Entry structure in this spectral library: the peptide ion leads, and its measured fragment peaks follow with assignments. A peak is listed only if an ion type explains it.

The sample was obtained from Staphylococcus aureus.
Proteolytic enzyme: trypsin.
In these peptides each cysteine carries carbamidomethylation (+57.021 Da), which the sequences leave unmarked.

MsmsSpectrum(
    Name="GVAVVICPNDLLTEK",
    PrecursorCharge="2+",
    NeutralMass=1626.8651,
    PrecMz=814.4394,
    ms2=[(129.102, 773, "a2"), (157.097, 352, "b2"), (171.113, 127, "internal VA"), (201.123, 113, "internal DL-CO"), (228.134, 999, "b3"), (229.117, 120, "internal DL"), (270.179, 115, "internal VAV"), (299.208, 254, "a4"), (327.202, 833, "b4"), (426.272, 146, "b5"), (490.280, 130, "y4"), (929.491, 980, "y8"), (1089.522, 637, "y9"), (1202.603, 556, "y10"), (1301.666, 506, "y11")]
)
Match probability: 99%